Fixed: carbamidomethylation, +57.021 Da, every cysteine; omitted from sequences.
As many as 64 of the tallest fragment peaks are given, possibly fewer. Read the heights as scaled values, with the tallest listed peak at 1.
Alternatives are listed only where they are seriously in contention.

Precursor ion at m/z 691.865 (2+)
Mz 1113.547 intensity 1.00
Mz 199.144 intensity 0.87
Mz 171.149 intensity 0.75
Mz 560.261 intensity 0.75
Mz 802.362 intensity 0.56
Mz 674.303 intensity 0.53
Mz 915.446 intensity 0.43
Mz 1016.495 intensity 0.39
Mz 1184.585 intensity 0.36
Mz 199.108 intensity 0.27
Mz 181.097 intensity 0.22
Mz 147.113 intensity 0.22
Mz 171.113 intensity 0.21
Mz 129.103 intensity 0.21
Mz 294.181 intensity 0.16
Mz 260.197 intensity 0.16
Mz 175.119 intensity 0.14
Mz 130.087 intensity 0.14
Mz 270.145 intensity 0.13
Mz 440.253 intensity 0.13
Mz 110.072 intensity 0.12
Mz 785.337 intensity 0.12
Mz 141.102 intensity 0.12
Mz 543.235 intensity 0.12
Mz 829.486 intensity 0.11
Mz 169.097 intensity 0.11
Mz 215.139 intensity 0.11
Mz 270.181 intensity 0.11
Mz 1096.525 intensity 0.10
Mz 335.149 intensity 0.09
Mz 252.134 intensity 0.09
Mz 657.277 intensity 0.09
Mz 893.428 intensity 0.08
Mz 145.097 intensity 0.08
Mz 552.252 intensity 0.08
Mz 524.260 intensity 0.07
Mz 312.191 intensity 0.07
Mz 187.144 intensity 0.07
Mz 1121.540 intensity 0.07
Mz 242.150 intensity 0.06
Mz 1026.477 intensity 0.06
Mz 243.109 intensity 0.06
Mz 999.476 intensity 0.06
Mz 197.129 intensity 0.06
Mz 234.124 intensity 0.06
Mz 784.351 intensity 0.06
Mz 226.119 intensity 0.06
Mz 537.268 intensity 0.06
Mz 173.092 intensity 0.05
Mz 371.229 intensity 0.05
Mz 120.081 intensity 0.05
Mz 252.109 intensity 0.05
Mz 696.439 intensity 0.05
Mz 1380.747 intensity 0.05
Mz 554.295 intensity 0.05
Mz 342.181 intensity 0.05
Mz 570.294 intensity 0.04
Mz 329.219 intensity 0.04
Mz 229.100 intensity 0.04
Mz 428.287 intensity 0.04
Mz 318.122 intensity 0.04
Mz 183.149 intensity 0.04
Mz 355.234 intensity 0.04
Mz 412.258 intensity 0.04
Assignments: 141.102 is AP-CO internal | 169.097 is AP internal | 171.113 is VA internal | 171.149 is a2+ | 175.119 is y1+ | 181.097 is PT-H2O internal | 187.144 is TL-CO internal | 197.129 is TL-H2O internal | 199.108 is PT internal | 199.144 is b2+ | 215.139 is TL internal | 226.119 is PQ internal | 242.150 is LQ internal | 243.109 is QN internal | 252.134 is APT-H2O internal | 270.145 is APT internal | 270.181 is b3+ | 294.181 is PTL-H2O internal | 312.191 is PTL internal | 318.122 is y2-NH3+ | 335.149 is y2+ | 440.253 is PTLQ internal | 543.235 is y4-NH3+ | 554.295 is PTLQN internal | 560.261 is y4+ | 657.277 is y5-NH3+ | 674.303 is y5+ | 785.337 is y6-NH3+ | 802.362 is y6+ | 915.446 is y7+ | 999.476 is y8-NH3+ | 1016.495 is y8+ | 1096.525 is y9-NH3+ | 1113.547 is y9+ | 1184.585 is y10+
Candidate peptides:
1. VVAPTLQNPQCR (prob. 99%)
Elemental formula: C58H99N19O18S; Theoretical neutral mass: 1381.7136 Da; Intensity explained: 79%; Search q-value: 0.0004

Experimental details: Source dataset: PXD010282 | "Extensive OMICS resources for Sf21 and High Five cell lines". The study's record names Spodoptera frugiperda and Trichoplusia ni. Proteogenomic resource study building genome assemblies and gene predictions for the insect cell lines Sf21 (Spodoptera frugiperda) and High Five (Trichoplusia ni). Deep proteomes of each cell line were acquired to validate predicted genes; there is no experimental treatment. Sample details: strain: Sf21; material: cells; extract: tryptic peptides, high pH reversed-phase prefractionated; method: MaxQuant Andromeda peak list, HCD FTMS. Proteolysis was carried out with trypsin. Charge deconvolution was applied to those fragments whose charge was readable.